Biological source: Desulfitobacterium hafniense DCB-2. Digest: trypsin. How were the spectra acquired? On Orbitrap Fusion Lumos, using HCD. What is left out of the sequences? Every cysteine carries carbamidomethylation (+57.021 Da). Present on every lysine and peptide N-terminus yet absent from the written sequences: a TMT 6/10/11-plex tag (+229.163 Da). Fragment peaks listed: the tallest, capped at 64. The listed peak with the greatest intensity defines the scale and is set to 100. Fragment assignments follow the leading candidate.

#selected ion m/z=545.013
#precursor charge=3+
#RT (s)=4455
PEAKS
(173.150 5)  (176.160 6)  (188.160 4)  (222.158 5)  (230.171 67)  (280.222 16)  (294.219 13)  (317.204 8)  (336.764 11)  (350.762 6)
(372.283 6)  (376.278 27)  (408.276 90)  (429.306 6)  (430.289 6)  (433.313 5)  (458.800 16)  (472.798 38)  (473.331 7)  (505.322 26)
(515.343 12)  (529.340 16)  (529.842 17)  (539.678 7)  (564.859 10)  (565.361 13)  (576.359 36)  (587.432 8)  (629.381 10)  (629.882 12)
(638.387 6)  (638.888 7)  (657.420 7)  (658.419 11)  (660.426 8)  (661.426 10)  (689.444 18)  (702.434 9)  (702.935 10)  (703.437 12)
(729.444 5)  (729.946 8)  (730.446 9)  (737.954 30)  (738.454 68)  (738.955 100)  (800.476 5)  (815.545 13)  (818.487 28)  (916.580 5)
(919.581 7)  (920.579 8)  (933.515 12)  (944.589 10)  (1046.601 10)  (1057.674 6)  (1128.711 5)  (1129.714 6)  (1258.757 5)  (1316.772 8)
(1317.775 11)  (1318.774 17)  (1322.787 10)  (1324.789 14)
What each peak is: 376.278 is y1 +K; 505.322 is y2 +E; 576.359 is y3 +A; 689.444 is y4 +L; 818.487 is y5 +E; 933.515 is y6 +D; 1046.601 is y7 +I; 587.432 is b1 +K; 294.219 is b1^2; 350.762 is b2^2 +I; 815.545 is b3 +D; 408.276 is b3^2; 944.589 is b4 +E; 472.798 is b4^2; 1057.674 is b5 +L; 529.340 is b5^2; 1128.711 is b6 +A; 564.859 is b6^2; 629.381 is b7^2 +E; 800.476 is y5-H2O; 230.171 is intact tag; 529.842 is b5^2 isotope; 565.361 is b6^2 isotope; 629.882 is b7^2 isotope; 1129.714 is b6 isotope
What it could be: {"KIDELAEK": "almost certain"}
Modified residues: only the fixed ones; Elemental formula: C65[13C]12H132N13[15N]3O21; Share of listed intensity explained: 50%; Protein match: Probable cell division protein WhiA (whiA, B8FXW4); Residues: 298-305; Measured neutral mass: 1632.017 Da; Order taken from the database: none